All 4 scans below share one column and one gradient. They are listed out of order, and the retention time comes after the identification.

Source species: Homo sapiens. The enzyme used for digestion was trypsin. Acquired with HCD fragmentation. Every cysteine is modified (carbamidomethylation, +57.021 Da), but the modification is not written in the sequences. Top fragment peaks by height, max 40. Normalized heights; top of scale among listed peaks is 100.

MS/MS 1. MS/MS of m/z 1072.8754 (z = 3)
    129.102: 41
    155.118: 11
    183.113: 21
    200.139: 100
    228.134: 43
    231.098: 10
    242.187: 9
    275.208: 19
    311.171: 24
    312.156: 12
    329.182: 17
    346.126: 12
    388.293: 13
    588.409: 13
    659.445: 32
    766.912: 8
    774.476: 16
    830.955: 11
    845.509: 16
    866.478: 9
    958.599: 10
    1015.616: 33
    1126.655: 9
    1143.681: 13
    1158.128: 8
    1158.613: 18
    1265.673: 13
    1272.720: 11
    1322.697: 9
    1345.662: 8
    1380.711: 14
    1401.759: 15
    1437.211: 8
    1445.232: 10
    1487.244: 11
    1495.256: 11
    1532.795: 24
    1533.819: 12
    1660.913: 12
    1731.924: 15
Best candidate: NLTEDNSQNQDLIAKMEEQGLADASLLKK, firm, 99%
Fragment assignments: 200.139: a2; 228.134: b2; 129.102: y1-H2O; 1015.616: y10; 659.445: y6; 311.171: b3-H2O; 1532.795: y14; 275.208: y2; 329.182: b3; 845.509: y8; 774.476: y7; 1401.759: y13; 1731.924: y16; 588.409: y5; 1143.681: y11; 1265.673: y23^2; 388.293: y3; 312.156: b3-NH3; 346.126: internal TED; 1660.913: y15; 1272.720: y12; 830.955: y15^2; 1495.256: y27^2; 958.599: y9; 231.098: internal TE; 1322.697: y24^2; 242.187: internal LK; 1126.655: y11-NH3; 866.478: y16^2; 1158.128: y21^2; 766.912: y14^2
Eluted at 67.1 min

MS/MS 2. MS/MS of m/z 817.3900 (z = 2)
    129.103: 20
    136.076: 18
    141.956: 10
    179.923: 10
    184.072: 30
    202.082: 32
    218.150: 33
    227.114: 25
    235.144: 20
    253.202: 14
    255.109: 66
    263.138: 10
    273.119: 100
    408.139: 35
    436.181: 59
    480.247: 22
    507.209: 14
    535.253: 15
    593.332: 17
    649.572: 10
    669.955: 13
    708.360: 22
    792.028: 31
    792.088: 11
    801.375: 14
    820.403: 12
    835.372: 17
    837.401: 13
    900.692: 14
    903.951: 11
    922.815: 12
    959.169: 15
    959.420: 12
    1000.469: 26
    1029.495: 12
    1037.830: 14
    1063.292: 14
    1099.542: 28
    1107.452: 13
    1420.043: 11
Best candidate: [Carbamyl]-GTAYVVYEDIFDAK, firm, 99%
Fragment assignments: 273.119: b3; 255.109: b3-H2O; 436.181: b4; 408.139: internal YED; 218.150: y2; 202.082: b2; 184.072: b2-H2O; 1099.542: y9; 1000.469: y8; 708.360: y6; 480.247: y4; 129.103: y1-H2O; 235.144: internal YV-CO; 136.076: imm Y; 593.332: y5; 535.253: b5; 507.209: internal VYED; 837.401: y7; 263.138: internal YV
Eluted at 77.0 min

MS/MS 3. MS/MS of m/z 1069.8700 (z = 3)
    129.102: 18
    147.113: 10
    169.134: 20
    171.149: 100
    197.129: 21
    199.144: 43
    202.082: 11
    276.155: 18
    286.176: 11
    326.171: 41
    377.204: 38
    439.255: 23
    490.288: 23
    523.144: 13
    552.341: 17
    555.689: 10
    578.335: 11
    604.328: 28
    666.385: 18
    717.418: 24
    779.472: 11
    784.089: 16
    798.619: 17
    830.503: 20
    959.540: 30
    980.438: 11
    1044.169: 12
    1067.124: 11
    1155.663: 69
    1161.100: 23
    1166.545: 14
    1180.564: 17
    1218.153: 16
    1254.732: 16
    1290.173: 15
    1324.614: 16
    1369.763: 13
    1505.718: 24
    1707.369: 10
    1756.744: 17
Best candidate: VVSNDDGSISYESRSELDVPVEILNITEK, firm, 99%
Fragment assignments: 171.149: a2; 1155.663: y10; 199.144: b2; 326.171: internal PVE; 377.204: y3; 959.540: y8; 604.328: y5; 717.418: y6; 490.288: y4; 1161.100: y20^2; 439.255: internal PVEI; 197.129: internal VP; 169.134: internal VP-CO; 830.503: y7; 666.385: internal PVEILN; 129.102: y1-H2O; 276.155: y2; 552.341: internal PVEIL; 1254.732: y11; 1369.763: y12; 578.335: y10^2; 202.082: internal SN; 286.176: b3; 147.113: y1
Eluted at 67.3 min

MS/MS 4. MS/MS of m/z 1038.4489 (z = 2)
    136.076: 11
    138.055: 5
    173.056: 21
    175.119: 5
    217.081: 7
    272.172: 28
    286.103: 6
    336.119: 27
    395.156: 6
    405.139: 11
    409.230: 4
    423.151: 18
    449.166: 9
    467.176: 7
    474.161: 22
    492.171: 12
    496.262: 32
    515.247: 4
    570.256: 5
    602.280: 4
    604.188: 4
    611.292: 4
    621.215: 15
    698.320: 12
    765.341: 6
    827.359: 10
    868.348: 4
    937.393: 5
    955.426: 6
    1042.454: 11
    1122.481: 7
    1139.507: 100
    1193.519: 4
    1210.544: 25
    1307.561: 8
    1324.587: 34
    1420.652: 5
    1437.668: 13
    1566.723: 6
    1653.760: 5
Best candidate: [Carbamyl]-EYSSELNAPSQESDSHPR, firm, 99%
Fragment assignments: 1139.507: y10; 1324.587: y12; 496.262: y4; 272.172: y2; 336.119: b2; 1210.544: y11; 173.056: b1; 423.151: b3; 621.215: b5-H2O; 1437.668: y13; 492.171: b4-H2O; 698.320: y6; 1042.454: y9; 405.139: b3-H2O; 136.076: imm Y; 827.359: y7; 1307.561: y12-NH3; 1122.481: y10-NH3; 467.176: internal YSSE; 217.081: internal SE; 955.426: y8; 1566.723: y14; 395.156: a3; 937.393: b8; 175.119: y1; 1420.652: y13-NH3; 1653.760: y15; 570.256: y10^2; 1193.519: y11-NH3; 409.230: y3; 611.292: y5
Eluted at 35.5 min